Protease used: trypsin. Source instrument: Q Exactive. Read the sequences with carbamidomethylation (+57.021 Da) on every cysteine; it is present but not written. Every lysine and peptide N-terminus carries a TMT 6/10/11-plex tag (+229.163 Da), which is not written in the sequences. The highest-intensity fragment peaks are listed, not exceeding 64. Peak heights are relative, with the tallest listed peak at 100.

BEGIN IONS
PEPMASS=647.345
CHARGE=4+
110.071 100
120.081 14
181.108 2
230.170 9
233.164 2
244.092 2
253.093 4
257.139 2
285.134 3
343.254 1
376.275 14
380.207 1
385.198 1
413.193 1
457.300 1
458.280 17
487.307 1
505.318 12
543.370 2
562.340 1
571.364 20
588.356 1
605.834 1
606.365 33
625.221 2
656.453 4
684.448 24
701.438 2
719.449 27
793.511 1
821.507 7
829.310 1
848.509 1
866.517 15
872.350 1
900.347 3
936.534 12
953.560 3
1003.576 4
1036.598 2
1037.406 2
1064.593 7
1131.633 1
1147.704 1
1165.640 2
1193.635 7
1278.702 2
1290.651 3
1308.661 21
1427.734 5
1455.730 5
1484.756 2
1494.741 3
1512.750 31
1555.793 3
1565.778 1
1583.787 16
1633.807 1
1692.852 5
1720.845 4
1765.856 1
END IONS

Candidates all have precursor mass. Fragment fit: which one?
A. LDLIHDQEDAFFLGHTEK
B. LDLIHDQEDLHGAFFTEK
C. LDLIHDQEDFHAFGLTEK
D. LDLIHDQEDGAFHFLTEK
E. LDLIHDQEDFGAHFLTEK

The answer is E, LDLIHDQEDFGAHFLTEK. b and y ions that find a matching peak: 14 for A, 15 for B, 17 for C, 19 for D and 22 for E.

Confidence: confident
Peaks accounted for:
mz,ion
376.275,y1 +K
505.318,y2 +E
606.365,y3 +T
719.449,y4 +L
866.517,y5 +F
1003.576,y6 +H
1131.633,y8 +GA
1278.702,y9 +F
1765.856,y13
343.254,b1 +L
458.280,b2 +D
571.364,b3 +L
684.448,b4 +I
821.507,b5 +H
936.534,b6 +D
1064.593,b7 +Q
1193.635,b8 +E
1308.661,b9 +D
1455.730,b10 +F
1512.750,b11 +G
1583.787,b12 +A
1720.845,b13 +H
487.307,y2-H2O
588.356,y3-H2O
701.438,y4-H2O
848.509,y5-H2O
1633.807,y12-NH3
1290.651,b9-H2O
1494.741,b11-H2O
1565.778,b12-H2O
543.370,a3
656.453,a4
793.511,a5
1036.598,a7
1165.640,a8
1427.734,a10
1484.756,a11
1555.793,a12
1692.852,a13
244.092,int. DQ
253.093,int. HD
257.139,int. HF-CO
285.134,int. HF
413.193,int. FGAH
110.071,imm(H)
120.081,imm(F)
230.170,cleaved tag